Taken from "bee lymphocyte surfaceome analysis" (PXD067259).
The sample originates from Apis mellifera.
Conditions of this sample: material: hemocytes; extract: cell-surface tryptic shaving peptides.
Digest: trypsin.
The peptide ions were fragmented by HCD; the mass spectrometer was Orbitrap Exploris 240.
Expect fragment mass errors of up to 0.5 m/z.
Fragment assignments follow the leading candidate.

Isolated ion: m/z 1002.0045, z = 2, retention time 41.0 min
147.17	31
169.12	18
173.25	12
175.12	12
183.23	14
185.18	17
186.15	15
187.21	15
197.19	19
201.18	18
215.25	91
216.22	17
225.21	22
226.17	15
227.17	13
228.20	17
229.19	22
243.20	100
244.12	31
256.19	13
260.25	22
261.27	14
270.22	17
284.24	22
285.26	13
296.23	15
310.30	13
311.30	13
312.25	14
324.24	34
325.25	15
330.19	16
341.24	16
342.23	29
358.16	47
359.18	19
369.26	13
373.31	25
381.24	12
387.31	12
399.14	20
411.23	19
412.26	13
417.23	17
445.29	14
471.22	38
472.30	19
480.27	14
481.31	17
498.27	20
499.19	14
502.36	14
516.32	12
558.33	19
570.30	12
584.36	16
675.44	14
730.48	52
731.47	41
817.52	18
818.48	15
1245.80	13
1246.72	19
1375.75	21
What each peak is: {"147.17": "y1", "215.25": "a2", "225.21": "b2-H2O", "243.20": "b2", "260.25": "y2", "324.24": "b3-H2O", "342.23": "b3", "373.31": "y3", "411.23": "b4-H2O", "498.27": "b5-H2O", "502.36": "y4", "516.32": "b5", "730.48": "y6", "817.52": "y7", "1245.80": "y11"}
Top candidate: ELVSSIENENASPMEIIK
How sure: secure, 99%
Lower-ranked matches: n/a
PTMs: none
Formula: C85H143N21O32S
Error: +0.8 ppm
Explained intensity: 37%
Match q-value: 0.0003
From protein: Heterogeneous nuclear ribonucleoprotein U-like protein 1 (408497, A0A7M7R5A5)